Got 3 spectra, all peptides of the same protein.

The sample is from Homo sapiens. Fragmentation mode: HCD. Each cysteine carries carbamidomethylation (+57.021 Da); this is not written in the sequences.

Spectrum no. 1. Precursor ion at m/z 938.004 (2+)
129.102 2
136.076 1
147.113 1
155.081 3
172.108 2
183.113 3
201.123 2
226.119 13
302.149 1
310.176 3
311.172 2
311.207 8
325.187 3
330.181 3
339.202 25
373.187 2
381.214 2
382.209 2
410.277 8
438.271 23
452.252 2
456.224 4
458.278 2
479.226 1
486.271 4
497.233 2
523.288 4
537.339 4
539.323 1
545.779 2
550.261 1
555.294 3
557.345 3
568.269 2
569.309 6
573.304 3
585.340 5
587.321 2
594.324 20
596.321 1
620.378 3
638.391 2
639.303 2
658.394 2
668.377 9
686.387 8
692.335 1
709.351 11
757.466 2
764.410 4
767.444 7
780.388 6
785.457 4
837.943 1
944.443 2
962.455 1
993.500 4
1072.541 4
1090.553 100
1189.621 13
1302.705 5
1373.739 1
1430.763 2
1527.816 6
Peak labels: 147.113: y(1) +K; 310.176: y(2) +Y; 381.214: y(3) +A; 452.252: y(4) +A; 523.288: y(5) +A; 594.324: y(6) +A; 709.351: y(7) +D; 780.388: y(8) +A; 993.500: y(11) +GGV; 1090.553: y(12) +P; 545.779: y(12)++; 1189.621: y(13) +V; 1302.705: y(14) +L; 1373.739: y(15) +A; 1430.763: y(16) +G; 1527.816: y(17) +P; 764.410: y(17)++; 837.943: y(18)++ +F; 201.123: b(2) +VT; 573.304: b(6); 686.387: b(7) +L; 785.457: b(8) +V; 129.102: y(1)-H2O; 1072.541: y(12)-H2O; 183.113: b(2)-H2O; 330.181: b(3)-H2O; 555.294: b(6)-H2O; 668.377: b(7)-H2O; 767.444: b(8)-H2O; 658.394: a(7); 757.466: a(8); 155.081: int. PG; 226.119: int. PGA; 302.149: int. FPG; 311.172: int. VPGG; 339.202: int. PGAL; 373.187: int. FPGA; 382.209: int. PGGVA; 438.271: int. PGALV; 497.233: int. PGGVAD; 136.076: imm(Y)
Top candidate: VTFPGALVPGGVADAAAAYK [confident, 99%]

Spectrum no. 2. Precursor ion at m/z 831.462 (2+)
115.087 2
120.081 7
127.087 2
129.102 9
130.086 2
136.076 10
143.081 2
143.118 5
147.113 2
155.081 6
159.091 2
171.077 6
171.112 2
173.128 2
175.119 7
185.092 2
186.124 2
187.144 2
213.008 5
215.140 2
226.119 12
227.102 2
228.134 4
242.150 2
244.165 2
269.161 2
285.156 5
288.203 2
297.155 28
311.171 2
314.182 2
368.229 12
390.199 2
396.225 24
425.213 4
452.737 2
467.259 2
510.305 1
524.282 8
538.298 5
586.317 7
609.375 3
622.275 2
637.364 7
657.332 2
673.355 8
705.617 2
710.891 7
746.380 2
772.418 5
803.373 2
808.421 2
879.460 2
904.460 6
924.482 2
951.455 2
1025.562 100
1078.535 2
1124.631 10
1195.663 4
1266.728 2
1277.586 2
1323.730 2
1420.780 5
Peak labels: 147.113: y(1) +K; 586.317: y(6); 673.355: y(7) +S; 772.418: y(8) +V; 1025.562: y(11) +PGV; 1124.631: y(12) +V; 1195.663: y(13) +A; 1266.728: y(14) +A; 1323.730: y(15) +G; 1420.780: y(16) +P; 710.891: y(16)++; 242.150: b(3) +AGI; 396.225: b(5) +PG; 467.259: b(6) +A; 538.298: b(7) +A; 637.364: b(8) +V; 129.102: y(1)-H2O; 130.086: y(1)-NH3; 368.229: a(5); 510.305: a(7); 609.375: a(8); 115.087: int. AA-CO; 127.087: int. PG-CO; 143.081: int. AA; 143.118: int. GI-CO; 155.081: int. PG; 171.112: int. GI; 185.092: int. SP; 226.119: int. PGA; 227.102: int. PE; 297.155: int. PGAA
Top candidate: AGIPGAAVPGVVSPEAAAK [confident, 99%]

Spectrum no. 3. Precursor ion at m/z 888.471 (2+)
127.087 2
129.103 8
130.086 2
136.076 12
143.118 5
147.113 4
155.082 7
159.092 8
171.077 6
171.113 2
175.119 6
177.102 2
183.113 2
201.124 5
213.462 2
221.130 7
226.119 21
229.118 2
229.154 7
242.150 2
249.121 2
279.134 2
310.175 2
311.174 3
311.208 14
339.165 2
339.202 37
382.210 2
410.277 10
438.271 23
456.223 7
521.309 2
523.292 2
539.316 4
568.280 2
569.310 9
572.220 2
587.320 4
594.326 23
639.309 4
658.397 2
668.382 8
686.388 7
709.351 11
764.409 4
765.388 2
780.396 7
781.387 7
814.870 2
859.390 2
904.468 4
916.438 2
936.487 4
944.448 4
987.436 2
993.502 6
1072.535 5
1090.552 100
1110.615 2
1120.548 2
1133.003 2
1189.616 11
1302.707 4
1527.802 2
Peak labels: 147.113: y(1) +K; 310.175: y(2) +Y; 523.292: y(5) +AAA; 594.326: y(6) +A; 709.351: y(7) +D; 780.396: y(8) +A; 936.487: y(10) +GV; 993.502: y(11) +G; 1090.552: y(12) +P; 1189.616: y(13) +V; 1302.707: y(14) +L; 1527.802: y(17) +PGA; 764.409: y(17)++; 249.121: b(2) +TF; 587.320: b(6); 686.388: b(7) +V; 129.103: y(1)-H2O; 130.086: y(1)-NH3; 1072.535: y(12)-H2O; 456.223: b(5)-H2O; 569.310: b(6)-H2O; 668.382: b(7)-H2O; 221.130: a(2); 658.397: a(7); 127.087: int. PG-CO; 143.118: int. VA-CO; 155.082: int. PG; 171.113: int. VA; 226.119: int. PGA; 242.150: int. GAL; 311.174: int. VPGG; 339.202: int. PGAL; 382.210: int. PGGVA; 438.271: int. PGALV; 136.076: imm(Y)
Top candidate: TFPGALVPGGVADAAAAYK [confident, 99%]

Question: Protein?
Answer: Elastin (ELN, P15502).

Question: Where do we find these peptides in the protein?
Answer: VTFPGALVPGGVADAAAAYK (85-104), TFPGALVPGGVADAAAAYK (86-104), AGIPGAAVPGVVSPEAAAK (357-375).

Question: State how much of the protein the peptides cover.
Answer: Sequence coverage is 5% (39 of 786 residues).